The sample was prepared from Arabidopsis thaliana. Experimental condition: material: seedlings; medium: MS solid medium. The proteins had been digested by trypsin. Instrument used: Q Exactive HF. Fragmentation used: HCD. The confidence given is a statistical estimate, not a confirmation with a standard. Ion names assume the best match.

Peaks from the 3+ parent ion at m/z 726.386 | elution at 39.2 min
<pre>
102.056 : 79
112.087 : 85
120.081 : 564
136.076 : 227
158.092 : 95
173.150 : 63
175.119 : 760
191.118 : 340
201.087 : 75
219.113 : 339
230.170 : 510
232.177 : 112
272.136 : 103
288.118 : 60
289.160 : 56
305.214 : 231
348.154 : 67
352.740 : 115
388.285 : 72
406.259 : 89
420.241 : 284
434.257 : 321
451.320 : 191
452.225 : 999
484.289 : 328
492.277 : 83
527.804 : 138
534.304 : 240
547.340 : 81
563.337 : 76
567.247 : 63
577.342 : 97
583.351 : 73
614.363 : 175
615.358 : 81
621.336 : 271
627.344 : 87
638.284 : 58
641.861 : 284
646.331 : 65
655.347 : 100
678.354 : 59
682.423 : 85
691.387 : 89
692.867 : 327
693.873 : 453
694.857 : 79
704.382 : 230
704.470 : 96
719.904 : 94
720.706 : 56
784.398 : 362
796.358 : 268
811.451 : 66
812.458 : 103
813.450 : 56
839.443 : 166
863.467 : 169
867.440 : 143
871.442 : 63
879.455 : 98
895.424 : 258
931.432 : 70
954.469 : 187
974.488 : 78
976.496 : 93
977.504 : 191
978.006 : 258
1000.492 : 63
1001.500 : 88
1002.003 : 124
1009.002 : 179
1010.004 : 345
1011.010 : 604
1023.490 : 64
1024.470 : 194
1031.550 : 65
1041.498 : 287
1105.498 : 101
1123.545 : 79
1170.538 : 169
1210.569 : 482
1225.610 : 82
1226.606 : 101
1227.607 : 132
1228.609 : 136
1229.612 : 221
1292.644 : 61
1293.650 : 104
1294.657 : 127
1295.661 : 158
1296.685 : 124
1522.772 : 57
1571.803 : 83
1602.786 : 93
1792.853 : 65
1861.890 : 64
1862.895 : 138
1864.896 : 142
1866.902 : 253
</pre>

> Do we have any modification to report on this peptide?
Yes, it has a TMTpro tag on the N-terminus and a TMTpro tag on K2.

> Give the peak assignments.
- y1, 175.12
- y2, 289.16
- y3, 452.23
- y4, 567.25
- y5, 638.28
- y7, 796.36
- y8, 895.42
- y9, 1024.47
- y10, 1123.55
- y11, 1210.57
- y13^2, 879.46
- b1, 420.24
- b3^2, 484.29
- b4^2, 527.80
- b5^2, 577.34
- b6^2, 641.86
- b7^2, 691.39
- b8^2, 719.90
- b11^2, 863.47
- b13^2, 1002.00
- y1-NH3, 158.09
- y2-NH3, 272.14
- parent-NH3^3, 720.71
- TAD internal, 288.12
- immonium E, 102.06
- immonium R-NH3, 112.09
- immonium Y, 136.08
- intact tag, 305.21

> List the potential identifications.
(+304.21)-DK(+304.21)DSVEVGTADYNR (99%)

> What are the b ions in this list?
b1, b3, b4, b5, b6, b7, b8, b11 and b13.

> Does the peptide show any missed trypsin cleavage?
It contains 1, located after K2.

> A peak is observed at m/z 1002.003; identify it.
m/z: 1002.003 | Ion: b13^2 | Description: the first 13 residues (DKDSVEVGTADYN), charge 2+